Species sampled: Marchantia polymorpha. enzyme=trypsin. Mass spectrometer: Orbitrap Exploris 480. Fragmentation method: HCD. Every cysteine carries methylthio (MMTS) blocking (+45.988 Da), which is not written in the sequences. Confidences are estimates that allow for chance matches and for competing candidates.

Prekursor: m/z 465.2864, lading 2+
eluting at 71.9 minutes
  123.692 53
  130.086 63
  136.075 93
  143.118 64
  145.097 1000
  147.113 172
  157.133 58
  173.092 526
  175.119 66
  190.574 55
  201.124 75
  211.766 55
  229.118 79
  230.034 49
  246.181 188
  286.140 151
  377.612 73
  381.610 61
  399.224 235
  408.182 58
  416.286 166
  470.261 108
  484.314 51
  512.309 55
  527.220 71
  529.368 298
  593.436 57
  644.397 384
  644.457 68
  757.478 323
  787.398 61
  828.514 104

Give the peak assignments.
- 147.113: y1 +K
- 246.181: y2 +V
- 416.286: y4 +GI
- 529.368: y5 +I
- 644.397: y6 +D
- 757.478: y7 +L
- 828.514: y8 +A
- 173.092: b2 +TA
- 130.086: y1-NH3
- 145.097: a2
- 201.124: int. LD-CO
- 229.118: int. LD
- 286.140: int. DIG
- 399.224: int. LDIG

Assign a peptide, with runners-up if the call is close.
1. TALDIGIVK - 99%